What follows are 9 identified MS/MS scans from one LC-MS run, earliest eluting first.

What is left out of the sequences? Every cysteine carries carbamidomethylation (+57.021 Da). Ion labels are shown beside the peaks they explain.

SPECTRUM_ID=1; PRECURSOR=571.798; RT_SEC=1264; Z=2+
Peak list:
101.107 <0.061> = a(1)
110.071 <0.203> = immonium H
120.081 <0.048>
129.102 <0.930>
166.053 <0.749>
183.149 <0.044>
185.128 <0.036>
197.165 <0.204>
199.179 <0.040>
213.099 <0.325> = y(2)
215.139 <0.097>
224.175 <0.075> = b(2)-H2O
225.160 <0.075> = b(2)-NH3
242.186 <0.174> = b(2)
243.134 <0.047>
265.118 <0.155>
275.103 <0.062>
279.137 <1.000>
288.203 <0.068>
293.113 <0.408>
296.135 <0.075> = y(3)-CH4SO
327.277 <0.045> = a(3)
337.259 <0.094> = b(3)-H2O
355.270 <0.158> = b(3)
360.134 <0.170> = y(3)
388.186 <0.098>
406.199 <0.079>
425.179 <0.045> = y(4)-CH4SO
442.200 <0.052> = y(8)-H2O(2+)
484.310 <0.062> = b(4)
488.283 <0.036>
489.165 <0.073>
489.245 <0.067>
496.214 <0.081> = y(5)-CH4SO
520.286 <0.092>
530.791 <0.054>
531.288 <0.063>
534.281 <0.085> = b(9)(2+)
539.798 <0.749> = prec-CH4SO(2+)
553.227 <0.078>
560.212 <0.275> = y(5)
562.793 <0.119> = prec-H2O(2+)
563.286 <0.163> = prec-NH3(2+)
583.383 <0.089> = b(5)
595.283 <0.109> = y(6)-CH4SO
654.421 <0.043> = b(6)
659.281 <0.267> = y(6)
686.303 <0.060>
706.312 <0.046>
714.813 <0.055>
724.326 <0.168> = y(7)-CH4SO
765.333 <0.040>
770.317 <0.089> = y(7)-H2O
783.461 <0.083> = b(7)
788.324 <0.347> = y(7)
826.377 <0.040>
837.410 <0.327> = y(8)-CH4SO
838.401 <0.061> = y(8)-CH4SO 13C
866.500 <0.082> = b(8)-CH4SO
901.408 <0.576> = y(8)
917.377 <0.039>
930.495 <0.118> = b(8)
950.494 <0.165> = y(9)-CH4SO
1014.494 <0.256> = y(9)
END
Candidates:
1. KLIEVAEM[+15.9949]HG 99%
Cleavages seen: 9 of 9
Specificity: one end was not made by the enzyme

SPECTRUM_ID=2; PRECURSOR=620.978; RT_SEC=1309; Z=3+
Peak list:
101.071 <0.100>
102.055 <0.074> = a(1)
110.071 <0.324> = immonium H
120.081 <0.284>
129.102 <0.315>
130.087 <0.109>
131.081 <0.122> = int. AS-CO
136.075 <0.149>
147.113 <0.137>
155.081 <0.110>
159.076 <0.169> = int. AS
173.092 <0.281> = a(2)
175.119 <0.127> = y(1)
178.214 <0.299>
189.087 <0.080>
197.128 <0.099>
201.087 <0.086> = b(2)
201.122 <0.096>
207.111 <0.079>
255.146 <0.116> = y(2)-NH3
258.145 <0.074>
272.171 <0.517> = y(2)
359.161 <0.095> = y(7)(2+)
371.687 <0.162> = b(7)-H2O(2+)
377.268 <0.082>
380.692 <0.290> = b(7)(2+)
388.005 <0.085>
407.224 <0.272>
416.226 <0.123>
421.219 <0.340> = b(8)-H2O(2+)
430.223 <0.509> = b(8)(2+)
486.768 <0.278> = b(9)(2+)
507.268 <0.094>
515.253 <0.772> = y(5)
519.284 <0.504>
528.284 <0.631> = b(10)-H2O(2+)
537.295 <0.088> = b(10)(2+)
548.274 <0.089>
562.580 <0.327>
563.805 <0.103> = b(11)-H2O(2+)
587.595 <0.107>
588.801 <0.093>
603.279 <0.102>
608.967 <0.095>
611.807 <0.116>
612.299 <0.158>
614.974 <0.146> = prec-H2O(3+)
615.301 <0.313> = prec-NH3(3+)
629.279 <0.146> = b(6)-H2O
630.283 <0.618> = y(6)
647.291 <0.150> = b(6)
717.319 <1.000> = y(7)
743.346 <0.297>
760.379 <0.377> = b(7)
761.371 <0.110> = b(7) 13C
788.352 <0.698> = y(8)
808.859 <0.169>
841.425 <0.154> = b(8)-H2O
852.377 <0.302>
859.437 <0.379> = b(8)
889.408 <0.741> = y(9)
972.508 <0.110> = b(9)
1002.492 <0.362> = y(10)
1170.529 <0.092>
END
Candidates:
1. EATAHHLVLTASDGGEPR 99%
Cleavages seen: 11 of 17
Specificity: one end was not made by the enzyme

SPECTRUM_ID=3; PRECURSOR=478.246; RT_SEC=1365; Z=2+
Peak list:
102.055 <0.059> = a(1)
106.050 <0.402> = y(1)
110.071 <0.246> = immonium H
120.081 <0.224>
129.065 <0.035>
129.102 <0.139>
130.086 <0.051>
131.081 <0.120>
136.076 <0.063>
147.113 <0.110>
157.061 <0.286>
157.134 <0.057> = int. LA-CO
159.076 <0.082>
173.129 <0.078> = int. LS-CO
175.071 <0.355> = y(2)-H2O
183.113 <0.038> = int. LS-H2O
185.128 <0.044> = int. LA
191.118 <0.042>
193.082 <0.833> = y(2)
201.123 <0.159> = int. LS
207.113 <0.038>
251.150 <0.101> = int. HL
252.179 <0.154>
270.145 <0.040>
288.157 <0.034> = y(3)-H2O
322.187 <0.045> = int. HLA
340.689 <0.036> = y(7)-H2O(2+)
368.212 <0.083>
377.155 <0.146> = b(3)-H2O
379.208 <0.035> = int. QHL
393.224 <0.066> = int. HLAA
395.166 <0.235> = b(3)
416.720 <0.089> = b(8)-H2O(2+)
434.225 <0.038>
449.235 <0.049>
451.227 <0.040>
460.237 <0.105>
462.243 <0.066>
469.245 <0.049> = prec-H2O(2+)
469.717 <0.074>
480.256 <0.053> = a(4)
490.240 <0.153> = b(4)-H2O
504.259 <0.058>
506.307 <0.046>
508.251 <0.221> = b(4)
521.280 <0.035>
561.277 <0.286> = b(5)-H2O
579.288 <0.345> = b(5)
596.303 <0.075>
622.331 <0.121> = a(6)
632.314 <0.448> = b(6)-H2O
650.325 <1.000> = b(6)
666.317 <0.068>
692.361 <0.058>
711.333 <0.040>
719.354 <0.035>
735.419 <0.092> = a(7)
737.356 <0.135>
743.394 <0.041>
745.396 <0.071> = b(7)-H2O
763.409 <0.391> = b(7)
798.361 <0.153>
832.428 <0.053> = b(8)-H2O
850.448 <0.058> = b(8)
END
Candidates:
1. EQHLAALSS 99%
Cleavages seen: 6 of 8
Specificity: one end was not made by the enzyme

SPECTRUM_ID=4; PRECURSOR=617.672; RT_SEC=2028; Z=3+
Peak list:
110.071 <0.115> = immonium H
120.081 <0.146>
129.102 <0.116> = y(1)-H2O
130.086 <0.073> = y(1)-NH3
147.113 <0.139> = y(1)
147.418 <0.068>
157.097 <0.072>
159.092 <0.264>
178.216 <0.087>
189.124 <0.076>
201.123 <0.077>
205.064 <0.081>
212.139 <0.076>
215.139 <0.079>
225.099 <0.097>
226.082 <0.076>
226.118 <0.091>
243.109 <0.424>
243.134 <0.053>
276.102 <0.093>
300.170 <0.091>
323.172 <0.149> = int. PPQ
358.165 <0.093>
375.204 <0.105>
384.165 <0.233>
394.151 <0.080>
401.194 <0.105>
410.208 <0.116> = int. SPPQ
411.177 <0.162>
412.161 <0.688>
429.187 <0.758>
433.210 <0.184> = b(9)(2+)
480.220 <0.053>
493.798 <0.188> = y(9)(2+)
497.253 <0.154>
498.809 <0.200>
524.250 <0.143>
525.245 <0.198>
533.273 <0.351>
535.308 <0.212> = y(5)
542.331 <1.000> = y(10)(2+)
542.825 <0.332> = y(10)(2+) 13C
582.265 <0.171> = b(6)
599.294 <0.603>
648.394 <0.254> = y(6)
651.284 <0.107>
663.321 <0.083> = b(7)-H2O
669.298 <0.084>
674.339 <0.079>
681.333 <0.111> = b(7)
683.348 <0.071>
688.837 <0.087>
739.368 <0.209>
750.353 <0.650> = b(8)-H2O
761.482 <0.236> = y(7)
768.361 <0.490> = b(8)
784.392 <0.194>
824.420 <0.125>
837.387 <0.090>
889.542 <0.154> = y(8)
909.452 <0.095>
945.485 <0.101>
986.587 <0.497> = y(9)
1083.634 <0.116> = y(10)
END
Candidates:
1. VNHGSSVSPPQIISSTIK 99%
Cleavages seen: 9 of 17
Specificity: one end was not made by the enzyme

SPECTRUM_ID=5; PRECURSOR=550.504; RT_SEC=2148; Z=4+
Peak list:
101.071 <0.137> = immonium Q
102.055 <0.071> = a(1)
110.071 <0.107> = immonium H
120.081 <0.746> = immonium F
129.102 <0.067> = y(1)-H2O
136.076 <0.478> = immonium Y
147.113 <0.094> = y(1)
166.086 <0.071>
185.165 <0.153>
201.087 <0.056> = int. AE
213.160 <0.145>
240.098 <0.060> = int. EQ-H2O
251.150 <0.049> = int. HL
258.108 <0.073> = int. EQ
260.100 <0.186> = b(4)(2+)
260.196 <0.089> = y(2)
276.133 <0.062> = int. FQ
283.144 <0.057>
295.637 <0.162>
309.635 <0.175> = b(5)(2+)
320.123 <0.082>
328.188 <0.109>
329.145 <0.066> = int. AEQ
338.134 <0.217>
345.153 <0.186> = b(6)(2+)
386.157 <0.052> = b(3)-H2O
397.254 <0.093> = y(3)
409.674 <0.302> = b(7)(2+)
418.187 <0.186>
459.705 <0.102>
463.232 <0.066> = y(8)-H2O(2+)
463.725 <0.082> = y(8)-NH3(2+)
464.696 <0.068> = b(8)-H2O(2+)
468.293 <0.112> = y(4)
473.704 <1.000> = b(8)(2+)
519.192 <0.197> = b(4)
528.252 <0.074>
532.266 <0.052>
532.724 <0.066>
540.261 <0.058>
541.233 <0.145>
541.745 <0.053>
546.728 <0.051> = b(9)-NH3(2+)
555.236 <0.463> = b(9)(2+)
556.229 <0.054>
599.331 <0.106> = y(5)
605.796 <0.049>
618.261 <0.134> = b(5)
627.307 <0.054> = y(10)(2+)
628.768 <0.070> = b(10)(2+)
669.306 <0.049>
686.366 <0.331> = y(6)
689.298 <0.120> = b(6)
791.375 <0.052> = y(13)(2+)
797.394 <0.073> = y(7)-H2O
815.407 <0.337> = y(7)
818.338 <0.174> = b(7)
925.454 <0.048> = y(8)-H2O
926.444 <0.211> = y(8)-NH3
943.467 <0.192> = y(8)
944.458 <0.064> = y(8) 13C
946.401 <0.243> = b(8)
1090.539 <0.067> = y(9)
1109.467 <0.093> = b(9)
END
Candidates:
1. EHHDVAEQYFQESMAHLK 95%
Cleavages seen: 14 of 17
Specificity: one end was not made by the enzyme

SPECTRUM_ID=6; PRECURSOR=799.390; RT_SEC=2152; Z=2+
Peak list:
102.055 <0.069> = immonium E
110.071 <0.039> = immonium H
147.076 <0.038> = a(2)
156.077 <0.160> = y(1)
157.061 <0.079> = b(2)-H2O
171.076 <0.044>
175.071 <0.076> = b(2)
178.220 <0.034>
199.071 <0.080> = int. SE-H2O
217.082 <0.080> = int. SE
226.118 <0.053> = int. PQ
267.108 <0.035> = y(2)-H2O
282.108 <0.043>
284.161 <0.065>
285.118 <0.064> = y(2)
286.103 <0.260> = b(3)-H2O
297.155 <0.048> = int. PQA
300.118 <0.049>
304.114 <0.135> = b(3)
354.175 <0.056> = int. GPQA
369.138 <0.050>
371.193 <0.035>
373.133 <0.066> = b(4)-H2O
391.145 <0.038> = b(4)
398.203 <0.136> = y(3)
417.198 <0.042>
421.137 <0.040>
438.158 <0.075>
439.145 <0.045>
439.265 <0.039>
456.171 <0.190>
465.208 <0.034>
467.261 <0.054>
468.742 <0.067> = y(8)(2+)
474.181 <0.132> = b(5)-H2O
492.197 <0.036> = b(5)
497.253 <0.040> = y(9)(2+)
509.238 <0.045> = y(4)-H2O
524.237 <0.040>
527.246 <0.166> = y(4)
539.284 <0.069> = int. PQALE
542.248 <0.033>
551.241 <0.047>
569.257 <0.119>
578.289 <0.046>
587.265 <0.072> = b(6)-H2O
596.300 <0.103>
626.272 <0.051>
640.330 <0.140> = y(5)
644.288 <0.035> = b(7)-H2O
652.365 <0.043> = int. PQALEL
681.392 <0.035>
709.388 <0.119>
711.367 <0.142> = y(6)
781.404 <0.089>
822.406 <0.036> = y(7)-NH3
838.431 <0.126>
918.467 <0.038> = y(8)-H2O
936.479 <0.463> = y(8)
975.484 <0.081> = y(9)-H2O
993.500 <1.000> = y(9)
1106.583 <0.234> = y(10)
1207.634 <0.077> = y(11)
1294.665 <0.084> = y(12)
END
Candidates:
1. SSESTLGPQALELEH 99%
Cleavages seen: 12 of 14
Specificity: one end was not made by the enzyme

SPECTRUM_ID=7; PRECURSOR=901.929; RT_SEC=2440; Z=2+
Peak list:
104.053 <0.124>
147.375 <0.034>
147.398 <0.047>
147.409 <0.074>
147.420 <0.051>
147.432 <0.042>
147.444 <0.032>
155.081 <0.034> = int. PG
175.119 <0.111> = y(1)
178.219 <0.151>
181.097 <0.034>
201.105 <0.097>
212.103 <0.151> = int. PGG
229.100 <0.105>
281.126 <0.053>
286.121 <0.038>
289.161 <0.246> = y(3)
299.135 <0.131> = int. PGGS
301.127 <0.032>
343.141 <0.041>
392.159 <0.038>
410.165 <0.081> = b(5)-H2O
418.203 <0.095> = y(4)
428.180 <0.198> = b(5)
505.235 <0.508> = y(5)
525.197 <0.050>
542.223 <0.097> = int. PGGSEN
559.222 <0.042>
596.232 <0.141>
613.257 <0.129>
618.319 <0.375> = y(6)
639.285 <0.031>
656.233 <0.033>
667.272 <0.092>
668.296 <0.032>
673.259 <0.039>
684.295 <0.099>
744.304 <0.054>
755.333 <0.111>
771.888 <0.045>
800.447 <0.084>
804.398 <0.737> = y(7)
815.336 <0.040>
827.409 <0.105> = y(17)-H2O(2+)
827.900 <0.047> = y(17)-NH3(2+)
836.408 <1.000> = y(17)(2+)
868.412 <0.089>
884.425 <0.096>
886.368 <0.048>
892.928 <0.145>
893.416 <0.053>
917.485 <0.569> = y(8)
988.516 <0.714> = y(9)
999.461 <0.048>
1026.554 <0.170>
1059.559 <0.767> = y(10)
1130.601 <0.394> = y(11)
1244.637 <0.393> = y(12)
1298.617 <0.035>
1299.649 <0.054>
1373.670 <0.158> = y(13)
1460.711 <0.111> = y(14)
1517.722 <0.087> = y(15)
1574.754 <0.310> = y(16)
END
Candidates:
1. EPGGSENAAALWISEGGR via the M+2 peak 99%
Cleavages seen: 16 of 17

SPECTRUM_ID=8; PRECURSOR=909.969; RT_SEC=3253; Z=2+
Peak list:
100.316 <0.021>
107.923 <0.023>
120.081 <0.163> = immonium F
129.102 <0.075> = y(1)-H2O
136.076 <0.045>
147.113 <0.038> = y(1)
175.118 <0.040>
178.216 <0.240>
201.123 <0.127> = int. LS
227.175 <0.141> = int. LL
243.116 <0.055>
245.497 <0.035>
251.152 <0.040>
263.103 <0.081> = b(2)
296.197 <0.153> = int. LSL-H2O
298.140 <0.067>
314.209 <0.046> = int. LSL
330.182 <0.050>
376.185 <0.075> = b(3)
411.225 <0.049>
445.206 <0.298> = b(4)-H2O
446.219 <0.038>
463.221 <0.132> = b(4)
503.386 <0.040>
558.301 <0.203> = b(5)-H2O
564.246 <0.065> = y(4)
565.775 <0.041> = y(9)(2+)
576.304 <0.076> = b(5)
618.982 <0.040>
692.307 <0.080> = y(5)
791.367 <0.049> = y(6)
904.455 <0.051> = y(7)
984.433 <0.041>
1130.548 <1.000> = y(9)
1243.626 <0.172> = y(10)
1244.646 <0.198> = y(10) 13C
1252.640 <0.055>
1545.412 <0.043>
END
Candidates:
1. FDLSLLPELVQCQEK 99%
Cleavages seen: 10 of 14
Specificity: one end was not made by the enzyme

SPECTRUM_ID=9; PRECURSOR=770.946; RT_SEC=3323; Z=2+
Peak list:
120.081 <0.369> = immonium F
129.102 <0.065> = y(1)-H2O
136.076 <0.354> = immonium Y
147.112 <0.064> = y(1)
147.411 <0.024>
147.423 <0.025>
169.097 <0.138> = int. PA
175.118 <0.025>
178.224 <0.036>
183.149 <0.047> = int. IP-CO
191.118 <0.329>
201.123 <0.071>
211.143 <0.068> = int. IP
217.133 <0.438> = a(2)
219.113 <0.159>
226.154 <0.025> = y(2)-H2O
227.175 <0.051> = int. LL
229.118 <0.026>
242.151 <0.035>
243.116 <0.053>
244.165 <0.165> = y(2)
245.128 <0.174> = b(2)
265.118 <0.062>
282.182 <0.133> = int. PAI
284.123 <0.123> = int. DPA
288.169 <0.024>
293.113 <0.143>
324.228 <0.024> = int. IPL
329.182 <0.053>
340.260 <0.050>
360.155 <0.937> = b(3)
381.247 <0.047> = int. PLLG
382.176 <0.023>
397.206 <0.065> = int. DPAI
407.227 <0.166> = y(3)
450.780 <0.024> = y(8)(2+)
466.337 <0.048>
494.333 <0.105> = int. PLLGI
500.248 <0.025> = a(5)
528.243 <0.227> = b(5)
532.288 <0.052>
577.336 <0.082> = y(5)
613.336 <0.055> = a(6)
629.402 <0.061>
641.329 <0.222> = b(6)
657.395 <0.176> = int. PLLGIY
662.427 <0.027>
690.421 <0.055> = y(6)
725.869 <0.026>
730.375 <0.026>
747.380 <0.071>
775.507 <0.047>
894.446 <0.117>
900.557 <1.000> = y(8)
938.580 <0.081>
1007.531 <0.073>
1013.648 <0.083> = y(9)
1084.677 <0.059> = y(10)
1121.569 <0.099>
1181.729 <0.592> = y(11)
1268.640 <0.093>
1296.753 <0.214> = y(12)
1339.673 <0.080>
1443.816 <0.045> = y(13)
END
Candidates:
1. PFDPAIPLLGIYPK 99%
Cleavages seen: 11 of 13
Specificity: one end was not made by the enzyme

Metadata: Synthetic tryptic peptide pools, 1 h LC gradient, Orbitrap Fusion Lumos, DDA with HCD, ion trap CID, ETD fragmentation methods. Conditions of this sample: run type: standard; material: synthetic tryptic peptide pool. Method used for fragmentation: HCD. Sample: chemically synthesised peptides.